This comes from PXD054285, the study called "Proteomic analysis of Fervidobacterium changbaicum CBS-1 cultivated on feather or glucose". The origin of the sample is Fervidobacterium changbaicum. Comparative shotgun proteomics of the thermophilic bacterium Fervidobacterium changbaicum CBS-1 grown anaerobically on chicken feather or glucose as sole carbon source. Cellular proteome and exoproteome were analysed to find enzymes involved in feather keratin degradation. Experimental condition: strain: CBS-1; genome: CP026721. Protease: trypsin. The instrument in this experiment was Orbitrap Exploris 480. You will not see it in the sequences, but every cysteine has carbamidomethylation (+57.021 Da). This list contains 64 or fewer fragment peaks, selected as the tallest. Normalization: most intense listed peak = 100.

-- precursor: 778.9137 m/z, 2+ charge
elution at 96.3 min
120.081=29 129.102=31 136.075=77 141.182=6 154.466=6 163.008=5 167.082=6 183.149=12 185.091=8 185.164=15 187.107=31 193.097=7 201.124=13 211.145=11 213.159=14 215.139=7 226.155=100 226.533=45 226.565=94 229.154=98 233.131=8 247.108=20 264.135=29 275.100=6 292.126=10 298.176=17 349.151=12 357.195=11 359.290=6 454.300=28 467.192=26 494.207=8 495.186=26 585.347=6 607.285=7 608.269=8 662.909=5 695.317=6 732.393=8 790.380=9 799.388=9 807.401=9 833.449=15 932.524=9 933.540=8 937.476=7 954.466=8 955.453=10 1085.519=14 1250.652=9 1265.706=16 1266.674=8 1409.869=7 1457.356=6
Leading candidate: QYGYLVTFMPKPL - confident, 99%
Modified residues: none; Formula: C76H113N15O18S; Calculated mass: 1555.8109 Da; Precursor mass error: +1.3 ppm; Bond coverage: 7 of 12; Protein match: Type I glutamate--ammonia ligase (glnA, A0ABX5QTI6); Location: 240-252; Protein's organism: Fervidobacterium changbaicum
Ion assignments: int. PK (226.155) | y2 (229.154) | imm(Y) (136.075) | imm(F) (120.081) | a2 (264.135) | y4 (454.300) | b4-NH3 (495.186) | y11 (1265.706) | int. LV-CO (185.164) | y7 (833.449) | b9-H2O (1085.519) | int. LV (213.159) | int. VT (201.124) | b3 (349.151) | y2-H2O (211.145) | int. MPK (357.195) | b8-NH3 (955.453) | b2 (292.126) | y8 (932.524) | b7-H2O (807.401) | b5-NH3 (608.269) | b4-H2O (494.207) | b8-H2O (954.466) | b5-H2O (607.285) | b2-NH3 (275.100) | y5 (585.347)